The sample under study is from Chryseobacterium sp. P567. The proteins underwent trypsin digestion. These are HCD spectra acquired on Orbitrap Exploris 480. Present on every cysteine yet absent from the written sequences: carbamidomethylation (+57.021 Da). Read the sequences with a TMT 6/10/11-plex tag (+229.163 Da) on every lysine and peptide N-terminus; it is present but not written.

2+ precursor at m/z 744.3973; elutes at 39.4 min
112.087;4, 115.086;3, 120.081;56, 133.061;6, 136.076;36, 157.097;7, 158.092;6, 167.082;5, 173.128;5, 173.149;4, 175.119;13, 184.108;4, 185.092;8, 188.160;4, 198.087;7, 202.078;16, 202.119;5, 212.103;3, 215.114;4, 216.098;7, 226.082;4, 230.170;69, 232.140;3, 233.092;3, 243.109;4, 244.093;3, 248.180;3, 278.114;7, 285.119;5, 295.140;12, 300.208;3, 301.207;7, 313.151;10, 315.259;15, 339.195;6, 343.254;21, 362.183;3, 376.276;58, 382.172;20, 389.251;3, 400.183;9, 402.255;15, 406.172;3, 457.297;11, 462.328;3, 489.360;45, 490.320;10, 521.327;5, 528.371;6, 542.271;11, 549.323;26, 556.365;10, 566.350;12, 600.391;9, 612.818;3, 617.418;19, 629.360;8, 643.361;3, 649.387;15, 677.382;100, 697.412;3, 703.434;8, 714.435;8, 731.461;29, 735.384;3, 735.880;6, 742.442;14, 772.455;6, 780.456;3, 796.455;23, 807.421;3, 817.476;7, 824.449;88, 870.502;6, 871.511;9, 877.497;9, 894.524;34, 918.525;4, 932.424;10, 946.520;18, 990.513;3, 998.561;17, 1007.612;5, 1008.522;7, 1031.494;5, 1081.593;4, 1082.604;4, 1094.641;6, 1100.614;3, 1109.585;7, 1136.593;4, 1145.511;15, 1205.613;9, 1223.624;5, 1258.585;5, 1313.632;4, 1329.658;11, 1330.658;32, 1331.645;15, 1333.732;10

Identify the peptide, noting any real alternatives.
INVFNEYFGR 99%

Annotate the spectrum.
y1 175.119, y2 232.140, y4 542.271, y7 932.424, y8 1031.494, b1 343.254, b2 457.297, b3 556.365, b4 703.434, b5 817.476, b6 946.520, b7 1109.585, y1-NH3 158.092, y2-NH3 215.114, y3-NH3 362.183, a1 315.259, a3 528.371, a6 918.525, a7 1081.593, p-H2O^2 735.384, p-NH3^2 735.880, immonium R-NH3 112.087, immonium F 120.081, immonium Y 136.076, whole tag 230.170, a7 iso1 1082.604